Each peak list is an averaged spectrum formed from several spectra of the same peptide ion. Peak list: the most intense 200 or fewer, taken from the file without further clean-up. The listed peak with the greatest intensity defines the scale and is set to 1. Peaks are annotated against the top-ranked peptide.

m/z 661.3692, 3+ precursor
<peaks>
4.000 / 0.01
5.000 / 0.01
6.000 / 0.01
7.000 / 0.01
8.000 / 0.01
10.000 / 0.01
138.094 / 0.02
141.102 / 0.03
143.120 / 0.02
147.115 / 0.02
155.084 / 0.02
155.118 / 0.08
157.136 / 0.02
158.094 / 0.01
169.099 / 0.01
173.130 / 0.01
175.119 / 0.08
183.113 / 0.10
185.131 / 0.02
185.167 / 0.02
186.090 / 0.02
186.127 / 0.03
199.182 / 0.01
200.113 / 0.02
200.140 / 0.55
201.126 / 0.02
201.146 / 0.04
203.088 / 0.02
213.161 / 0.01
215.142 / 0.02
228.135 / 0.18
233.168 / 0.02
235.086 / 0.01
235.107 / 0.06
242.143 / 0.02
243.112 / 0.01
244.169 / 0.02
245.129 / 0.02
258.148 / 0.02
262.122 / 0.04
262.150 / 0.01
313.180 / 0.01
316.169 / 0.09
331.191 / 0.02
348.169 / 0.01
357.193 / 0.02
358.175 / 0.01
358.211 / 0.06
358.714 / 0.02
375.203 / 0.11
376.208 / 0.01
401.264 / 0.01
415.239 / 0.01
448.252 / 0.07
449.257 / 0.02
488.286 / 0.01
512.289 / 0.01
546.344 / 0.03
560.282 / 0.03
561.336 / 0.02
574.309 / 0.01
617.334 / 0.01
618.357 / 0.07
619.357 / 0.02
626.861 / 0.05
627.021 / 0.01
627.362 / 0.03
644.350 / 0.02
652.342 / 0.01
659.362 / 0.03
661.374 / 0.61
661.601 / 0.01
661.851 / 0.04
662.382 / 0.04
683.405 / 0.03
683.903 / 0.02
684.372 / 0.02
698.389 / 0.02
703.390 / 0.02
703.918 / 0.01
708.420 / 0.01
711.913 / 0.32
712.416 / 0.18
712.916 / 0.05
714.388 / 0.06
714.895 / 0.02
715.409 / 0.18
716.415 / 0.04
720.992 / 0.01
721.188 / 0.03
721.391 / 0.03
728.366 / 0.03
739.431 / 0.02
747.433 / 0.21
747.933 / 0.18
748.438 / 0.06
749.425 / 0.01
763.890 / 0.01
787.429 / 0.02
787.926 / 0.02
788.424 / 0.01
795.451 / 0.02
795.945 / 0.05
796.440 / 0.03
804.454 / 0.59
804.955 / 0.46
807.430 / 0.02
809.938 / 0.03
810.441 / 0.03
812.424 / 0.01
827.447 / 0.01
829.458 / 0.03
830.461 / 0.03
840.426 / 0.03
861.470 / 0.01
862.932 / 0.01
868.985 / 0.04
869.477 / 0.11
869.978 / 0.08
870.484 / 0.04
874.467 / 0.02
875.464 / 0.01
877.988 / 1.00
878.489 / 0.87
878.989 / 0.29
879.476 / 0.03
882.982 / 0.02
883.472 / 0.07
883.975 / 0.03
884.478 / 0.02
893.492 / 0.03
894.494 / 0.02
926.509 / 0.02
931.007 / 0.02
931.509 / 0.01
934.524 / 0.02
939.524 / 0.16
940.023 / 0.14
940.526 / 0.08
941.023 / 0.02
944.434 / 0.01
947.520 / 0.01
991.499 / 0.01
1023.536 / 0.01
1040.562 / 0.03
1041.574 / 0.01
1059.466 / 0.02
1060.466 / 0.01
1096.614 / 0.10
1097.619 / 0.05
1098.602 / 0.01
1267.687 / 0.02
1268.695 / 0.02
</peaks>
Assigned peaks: 175.119: y1 +R; 262.150: y2 +S; 448.252: y4 +SV; 561.336: y5 +I; 618.357: y6 +G; 715.409: y7 +P; 358.211: y7^2+; 829.458: y8 +N; 1096.614: y11 +PAV; 626.861: y12^2+ +R; 683.405: y13^2+ +I; 711.913: y14^2+ +G; 747.433: y15^2+ +A; 804.454: y16^2+ +N; 877.988: y17^2+ +F; 934.524: y18^2+ +L; 228.135: b2 +NL; 375.203: b3 +F; 560.282: b5 +NA; 1267.687: b12; 158.094: y1-17; 698.389: y7-17; 812.424: y8-17; 795.451: y16-18^2+; 795.945: y16-17^2+; 868.985: y17-18^2+; 357.193: b3-18; 358.175: b3-17; 200.140: a2; 661.374: p^3+; 141.102: internal PA-28; 155.084: internal PG; 169.099: internal PA; 173.130: internal IS-28; 183.113: internal IS-18; 186.090: internal NA; 201.126: internal IS; 243.112: internal NAG; 258.148: internal GIS; 262.122: internal FN; 201.146: a2 isotope; 358.714: y7^2+ isotope; 376.208: b3 isotope; 449.257: y4 isotope; 619.357: y6 isotope; 627.362: y12^2+ isotope; 683.903: y13^2+ isotope; 712.416: y14^2+ isotope; 712.916: y14^2+ 2nd isotope; 716.415: y7 isotope; 747.933: y15^2+ isotope; 748.438: y15^2+ 2nd isotope; 796.440: y16-17^2+ isotope; 804.955: y16^2+ isotope; 830.461: y8 isotope; 878.489: y17^2+ isotope; 878.989: y17^2+ 2nd isotope; 1097.619: y11 isotope; 1268.695: b12 isotope
Assignment: NLFNAGIRPAVNPGISVSR, probability 99%
Modified residues: none
Formula: C87H144N28O25
Share of listed intensity explained: 76%
Backbone bonds with an ion: 15 of 18
Protein match: ATP synthase subunit alpha (atpA, P0ABB0)
Protein positions: 358-376
Species: Escherichia coli
Stretches of unproven order: P9-V11, S16-V17

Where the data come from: The origin of the sample is Escherichia coli. Fragmentation by HCD.